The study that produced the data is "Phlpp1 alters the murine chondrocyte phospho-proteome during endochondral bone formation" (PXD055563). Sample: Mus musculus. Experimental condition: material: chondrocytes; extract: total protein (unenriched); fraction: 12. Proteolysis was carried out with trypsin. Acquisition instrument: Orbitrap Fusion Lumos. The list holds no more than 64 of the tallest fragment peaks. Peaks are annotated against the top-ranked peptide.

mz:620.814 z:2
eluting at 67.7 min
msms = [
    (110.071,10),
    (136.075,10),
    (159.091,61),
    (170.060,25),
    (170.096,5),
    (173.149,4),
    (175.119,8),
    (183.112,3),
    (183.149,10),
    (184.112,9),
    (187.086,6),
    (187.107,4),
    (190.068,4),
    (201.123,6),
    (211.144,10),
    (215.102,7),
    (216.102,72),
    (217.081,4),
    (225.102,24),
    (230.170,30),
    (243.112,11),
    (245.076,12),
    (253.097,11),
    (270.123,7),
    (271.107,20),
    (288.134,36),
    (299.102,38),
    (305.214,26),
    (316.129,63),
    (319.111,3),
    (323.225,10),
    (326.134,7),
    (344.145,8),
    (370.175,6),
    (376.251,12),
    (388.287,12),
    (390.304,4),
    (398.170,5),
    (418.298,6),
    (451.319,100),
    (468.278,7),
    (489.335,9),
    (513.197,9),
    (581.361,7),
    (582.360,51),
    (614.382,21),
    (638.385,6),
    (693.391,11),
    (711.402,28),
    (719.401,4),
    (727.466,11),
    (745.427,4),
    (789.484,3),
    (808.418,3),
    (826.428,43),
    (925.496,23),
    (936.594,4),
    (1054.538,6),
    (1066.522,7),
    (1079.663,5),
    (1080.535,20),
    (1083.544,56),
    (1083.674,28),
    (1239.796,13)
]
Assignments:
  451.319 y1
  582.360 y2
  711.402 y3
  826.428 y4
  925.496 y5
  1054.538 y6
  316.129 b2
  693.391 y3-H2O
  808.418 y4-H2O
  288.134 a2
  326.134 int. EVD-H2O
  344.145 int. EVD
  159.091 imm. W
  305.214 tag ion
Matches:
1) WEVDEMK[TMTpro] (confidence 99%)
Molecular formula: C49[13C]7H86N10[15N]2O17S
Theoretical neutral mass: 1239.6130 Da
Share of listed intensity explained: 43%
Protein: Calnexin (Canx, P35564)
Location: 105-111
Taxon: Mus musculus
Precursor neutral mass: 1239.613 Da